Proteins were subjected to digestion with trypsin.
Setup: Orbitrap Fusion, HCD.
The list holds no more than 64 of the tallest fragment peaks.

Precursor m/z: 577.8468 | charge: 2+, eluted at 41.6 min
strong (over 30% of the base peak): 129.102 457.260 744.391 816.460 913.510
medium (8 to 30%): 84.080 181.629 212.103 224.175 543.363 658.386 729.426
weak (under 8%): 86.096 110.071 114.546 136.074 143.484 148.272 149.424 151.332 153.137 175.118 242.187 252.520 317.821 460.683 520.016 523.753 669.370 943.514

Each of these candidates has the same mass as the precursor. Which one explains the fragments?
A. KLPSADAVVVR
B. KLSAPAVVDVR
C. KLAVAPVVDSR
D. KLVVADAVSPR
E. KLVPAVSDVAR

A, peptide KLPSADAVVVR. The matched b and y ions number 8 for A, 5 for B, 4 for C, 4 for D and 4 for E.

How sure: confident
Assigned peaks: 913.510 -> y9, 457.260 -> y9++, 816.460 -> y8, 729.426 -> y7, 543.363 -> y5, 84.080 -> immonium K-NH3, 658.386 -> y6, 224.175 -> b2-H2O, 242.187 -> b2, 175.118 -> y1, 86.096 -> immonium L/I